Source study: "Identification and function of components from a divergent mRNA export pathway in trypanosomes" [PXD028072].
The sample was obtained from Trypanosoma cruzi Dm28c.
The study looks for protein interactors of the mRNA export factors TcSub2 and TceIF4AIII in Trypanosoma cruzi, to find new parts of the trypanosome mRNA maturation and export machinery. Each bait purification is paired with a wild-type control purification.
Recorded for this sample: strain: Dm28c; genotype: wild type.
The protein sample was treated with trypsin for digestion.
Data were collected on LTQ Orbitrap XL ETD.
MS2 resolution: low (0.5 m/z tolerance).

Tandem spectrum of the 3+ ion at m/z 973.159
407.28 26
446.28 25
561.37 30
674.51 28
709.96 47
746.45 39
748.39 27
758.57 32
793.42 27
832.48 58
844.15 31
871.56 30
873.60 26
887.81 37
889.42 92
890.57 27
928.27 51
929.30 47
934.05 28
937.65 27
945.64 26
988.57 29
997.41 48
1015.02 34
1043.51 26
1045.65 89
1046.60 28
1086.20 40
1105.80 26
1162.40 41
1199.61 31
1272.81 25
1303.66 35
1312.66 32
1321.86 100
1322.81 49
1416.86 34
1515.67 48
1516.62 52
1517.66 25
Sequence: AFDSPETPMDVLIVGGGSVGVGSALDAVTR [good]
Molecular formula: C126H205N33O44S
Theoretical neutral mass: 2916.4539 Da
Explained intensity: 59%
Measured neutral mass: 2916.455 Da
Order not shown by the fragments: A1-T7, P8-L12, S23-A24, A27-V28, T29-R30
Explained peaks:
407.28 26 unknown
446.28 25 y4
561.37 30 y5
674.51 28 y6
709.96 47 unknown
746.45 39 unknown
748.39 27 b7
758.57 32 unknown
793.42 27 unknown
832.48 58 y8
844.15 31 b17 2+
871.56 30 unknown
873.60 26 unknown
887.81 37 b18 2+
889.42 92 y9
890.57 27 y9 isotope
928.27 51 b19-H2O 2+
929.30 47 unknown
934.05 28 unknown
937.65 27 unknown
945.64 26 unknown
988.57 29 y10
997.41 48 unknown
1015.02 34 b21 2+
1043.51 26 b22 2+
1045.65 89 y11
1046.60 28 y11 isotope
1086.20 40 unknown
1105.80 26 unknown
1162.40 41 unknown
1199.61 31 unknown
1272.81 25 unknown
1303.66 35 b12
1312.66 32 b28-H2O 2+
1321.86 100 b28 2+
1322.81 49 unknown
1416.86 34 b13
1515.67 48 b14
1516.62 52 b14 isotope
1517.66 25 unknown